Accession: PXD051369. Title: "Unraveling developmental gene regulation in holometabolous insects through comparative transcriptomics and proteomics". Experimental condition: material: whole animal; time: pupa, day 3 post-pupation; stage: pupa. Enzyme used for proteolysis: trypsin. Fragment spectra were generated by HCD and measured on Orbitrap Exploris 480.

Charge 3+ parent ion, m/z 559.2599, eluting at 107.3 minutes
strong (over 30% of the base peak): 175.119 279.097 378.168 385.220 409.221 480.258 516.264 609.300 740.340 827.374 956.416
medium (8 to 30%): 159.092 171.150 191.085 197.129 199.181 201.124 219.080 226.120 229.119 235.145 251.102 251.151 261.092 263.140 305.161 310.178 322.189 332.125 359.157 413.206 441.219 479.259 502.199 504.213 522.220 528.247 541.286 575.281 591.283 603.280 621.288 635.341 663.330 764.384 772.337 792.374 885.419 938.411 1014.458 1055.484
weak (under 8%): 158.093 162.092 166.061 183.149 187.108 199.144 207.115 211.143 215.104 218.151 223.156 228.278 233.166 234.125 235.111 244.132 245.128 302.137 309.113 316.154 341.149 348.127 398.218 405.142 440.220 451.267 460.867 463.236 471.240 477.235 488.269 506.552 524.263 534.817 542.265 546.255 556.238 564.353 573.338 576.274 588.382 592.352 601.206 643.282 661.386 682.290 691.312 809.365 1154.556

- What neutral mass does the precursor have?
  Applying (m/z − 1.00728) × 3 yields 1674.758 Da.

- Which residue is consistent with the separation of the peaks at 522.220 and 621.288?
  The gap comes to 99.068. The residue that fits is valine (V), residue mass 99.068.

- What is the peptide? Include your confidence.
  GSVDYVVESMEASFR (firm, 99%)

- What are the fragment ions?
  158.093 is y1-NH3; 171.150 is internal VV-CO; 175.119 is y1; 187.108 is internal SV; 191.085 is internal SM-CO; 199.144 is internal VV; 201.124 is internal VE-CO; 215.104 is internal VD; 219.080 is internal SM; 226.120 is b3-H2O; 229.119 is internal VE; 235.145 is internal YV-CO; 244.132 is b3; 251.102 is internal DY-CO; 261.092 is internal ME; 263.140 is internal YV; 279.097 is internal DY; 302.137 is internal SVD; 305.161 is y2-NH3; 316.154 is internal VES; 322.189 is y2; 341.149 is b4-H2O; 359.157 is b4; 378.168 is internal VDY; 409.221 is y3; 463.236 is y4-NH3; 477.235 is internal VDYV; 480.258 is y4; 504.213 is b5-H2O; 522.220 is b5; 528.247 is y9²⁺; 603.280 is b6-H2O; 609.300 is y5; 621.288 is b6; 740.340 is y6; 809.365 is y7-H2O; 827.374 is y7; 938.411 is y8-H2O; 956.416 is y8; 1055.484 is y9; 1154.556 is y10